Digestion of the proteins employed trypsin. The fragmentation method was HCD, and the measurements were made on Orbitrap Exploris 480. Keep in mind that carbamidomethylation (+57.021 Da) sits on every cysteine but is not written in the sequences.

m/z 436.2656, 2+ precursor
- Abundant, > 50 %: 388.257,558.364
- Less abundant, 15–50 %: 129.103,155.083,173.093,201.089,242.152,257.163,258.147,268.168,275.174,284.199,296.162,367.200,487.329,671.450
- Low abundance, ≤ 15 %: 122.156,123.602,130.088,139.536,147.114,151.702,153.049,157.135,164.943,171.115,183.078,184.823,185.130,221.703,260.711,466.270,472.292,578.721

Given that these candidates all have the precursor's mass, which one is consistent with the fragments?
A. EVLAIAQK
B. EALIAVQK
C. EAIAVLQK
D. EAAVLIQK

Best fit: C

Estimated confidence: confident
Interpreted peaks: 129.103 y1-H2O, 130.088 y1-NH3, 147.114 y1, 157.135 int. AI-CO, 171.115 int. AV, 173.093 a2, 183.078 b2-H2O, 185.130 int. AI, 201.089 b2, 242.152 int. LQ, 257.163 y2-H2O, 258.147 y2-NH3, 275.174 y2, 284.199 int. IAV, 296.162 b3-H2O, 367.200 b4-H2O, 388.257 y3, 466.270 b5-H2O, 487.329 y4, 558.364 y5, 671.450 y6